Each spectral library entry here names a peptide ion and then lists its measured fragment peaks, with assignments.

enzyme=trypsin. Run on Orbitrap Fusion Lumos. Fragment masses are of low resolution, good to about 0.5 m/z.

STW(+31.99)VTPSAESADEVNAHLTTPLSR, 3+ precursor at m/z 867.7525
	120.2 (42%)
	129.2 (100%)
	130.2 (20%)
	147.1 (23%)
	171.1 (28%) [b2-H2O+]
	174.1 (27%)
	175.1 (23%) [y1+]
	183.3 (15%)
	185.2 (22%)
	189.2 (15%) [b2+]
	191.2 (24%)
	200.3 (25%)
	201.2 (25%)
	202.1 (16%)
	238.3 (14%)
	245.2 (19%) [y2-NH3+]
	256.2 (17%)
	272.2 (15%)
	290.2 (17%)
	294.3 (23%)
	315.3 (18%)
	318.2 (15%)
	357.2 (15%)
	365.3 (23%)
	385.2 (27%)
	389.2 (52%) [b3-H2O+]
	401.3 (15%)
	403.2 (15%)
	407.2 (68%) [b3+]
	419.2 (17%)
	444.3 (15%)
	472.3 (61%) [y4+]
	473.4 (14%) [y4+ iso1]
	494.4 (15%)
	501.5 (16%)
	506.3 (18%) [b4+]
	515.2 (14%)
	529.3 (15%)
	565.3 (22%)
	571.3 (16%)
	573.3 (26%) [y5+]
	580.0 (26%)
	607.3 (19%) [b5+]
	630.4 (19%)
	658.3 (22%)
	669.5 (18%) [y12++]
	674.4 (33%) [y6+]
	675.4 (14%) [y6+ iso1]
	696.4 (24%)
	759.4 (17%)
	767.4 (18%)
	787.4 (39%) [y7+]
	806.3 (18%)
	859.0 (29%)
	887.5 (14%)
	906.6 (15%)
	924.6 (32%) [y8+]
	925.6 (16%) [y8+ iso1]
	949.8 (20%) [y18++]
	995.5 (24%) [y9+]
	997.9 (28%)
	998.6 (76%)
	1049.1 (24%)
	1109.6 (22%) [y10+]
Probability: 0.90